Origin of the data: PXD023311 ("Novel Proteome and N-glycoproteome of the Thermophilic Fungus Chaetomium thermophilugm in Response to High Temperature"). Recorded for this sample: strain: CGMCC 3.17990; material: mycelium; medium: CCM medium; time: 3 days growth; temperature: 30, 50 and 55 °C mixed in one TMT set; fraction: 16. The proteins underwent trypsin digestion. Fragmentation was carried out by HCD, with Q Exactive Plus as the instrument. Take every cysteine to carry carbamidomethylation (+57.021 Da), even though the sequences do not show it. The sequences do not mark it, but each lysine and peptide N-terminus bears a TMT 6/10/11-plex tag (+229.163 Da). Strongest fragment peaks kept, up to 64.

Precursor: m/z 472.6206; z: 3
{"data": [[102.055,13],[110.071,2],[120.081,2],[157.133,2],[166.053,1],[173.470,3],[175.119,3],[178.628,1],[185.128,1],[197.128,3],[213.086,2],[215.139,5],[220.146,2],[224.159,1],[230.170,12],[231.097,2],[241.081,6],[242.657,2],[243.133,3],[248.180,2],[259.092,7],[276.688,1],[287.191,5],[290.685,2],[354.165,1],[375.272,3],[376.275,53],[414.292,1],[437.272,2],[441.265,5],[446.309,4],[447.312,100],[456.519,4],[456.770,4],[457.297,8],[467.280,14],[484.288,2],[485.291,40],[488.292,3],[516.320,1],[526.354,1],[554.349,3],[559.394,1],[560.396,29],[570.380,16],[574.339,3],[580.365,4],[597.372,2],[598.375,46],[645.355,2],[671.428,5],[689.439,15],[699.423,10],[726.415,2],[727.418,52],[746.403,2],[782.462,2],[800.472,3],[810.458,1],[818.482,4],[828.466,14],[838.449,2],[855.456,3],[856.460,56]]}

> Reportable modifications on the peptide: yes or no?
The answer is no.

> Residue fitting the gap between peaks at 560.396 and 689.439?
The peaks are 129.043 apart, matching glutamate (E) with residue mass 129.043.

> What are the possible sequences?
GPTLEELAK
Confidence in the match: 0.99
Other candidates: n/a

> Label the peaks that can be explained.
376.28 is y1; 447.31 is y2; 224.16 is y2^2+; 560.40 is y3; 689.44 is y4; 818.48 is y5; 287.19 is b1; 485.29 is b3; 598.38 is b4; 727.42 is b5; 856.46 is b6; 671.43 is y4-H2O; 800.47 is y5-H2O; 467.28 is b3-H2O; 580.37 is b4-H2O; 838.45 is b6-H2O; 457.30 is a3; 570.38 is a4; 699.42 is a5; 828.47 is a6; 157.13 is LA-CO internal; 185.13 is LA internal; 197.13 is TL-H2O internal; 215.14 is TL internal; 231.10 is EE-CO internal; 241.08 is EE-H2O internal; 243.13 is LE internal; 259.09 is EE internal; 102.06 is E immonium; 230.17 is tag ion

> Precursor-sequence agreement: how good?
The expected m/z is 472.6219, making the error -2.6 ppm.

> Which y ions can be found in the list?
y1, y2, y3, y4 and y5.